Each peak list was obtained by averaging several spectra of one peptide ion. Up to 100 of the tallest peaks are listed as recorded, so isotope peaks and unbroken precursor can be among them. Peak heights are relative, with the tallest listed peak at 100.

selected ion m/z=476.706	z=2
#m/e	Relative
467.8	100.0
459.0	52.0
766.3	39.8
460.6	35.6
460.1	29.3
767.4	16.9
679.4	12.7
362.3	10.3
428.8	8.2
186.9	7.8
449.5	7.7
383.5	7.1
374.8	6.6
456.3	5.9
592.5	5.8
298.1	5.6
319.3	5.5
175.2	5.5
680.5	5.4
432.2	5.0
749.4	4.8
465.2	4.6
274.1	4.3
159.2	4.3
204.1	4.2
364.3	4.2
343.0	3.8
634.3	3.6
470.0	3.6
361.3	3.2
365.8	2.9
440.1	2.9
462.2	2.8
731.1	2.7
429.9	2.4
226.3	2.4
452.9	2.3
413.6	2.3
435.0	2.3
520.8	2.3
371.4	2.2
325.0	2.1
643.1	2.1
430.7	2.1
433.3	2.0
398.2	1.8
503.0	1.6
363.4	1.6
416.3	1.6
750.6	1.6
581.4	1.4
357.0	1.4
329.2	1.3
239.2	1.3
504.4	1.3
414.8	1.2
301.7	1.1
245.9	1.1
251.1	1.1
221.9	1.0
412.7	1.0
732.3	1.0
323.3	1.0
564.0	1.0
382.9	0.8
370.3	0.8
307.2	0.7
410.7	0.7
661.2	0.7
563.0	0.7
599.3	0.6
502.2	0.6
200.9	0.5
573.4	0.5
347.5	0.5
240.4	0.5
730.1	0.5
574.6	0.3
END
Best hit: DASSC(+57.02)LDGK [99%]
Formula: C36H61N11O17S
Monoisotopic mass: 951.3968 Da
Explained intensity: 43%
Cleavages seen: 6 of 8
Residues whose order the peaks leave open: D1-A2, G8-K9
Marked peaks: a_2 = 159.2, y_2 = 204.1, b_3 = 274.1, y_3 = 319.3, b_4 = 361.3, y_4 = 432.2, y_4 iso1 = 433.3, precursor-H2O 2+ = 467.8, b_6 = 634.3, y_6 = 679.4, y_6 iso1 = 680.5, y_7 = 766.3, y_7 iso1 = 767.4

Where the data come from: This one is from Gallus gallus. Spectra were acquired by CID fragmentation. MS2 resolution: low (0.5 m/z tolerance).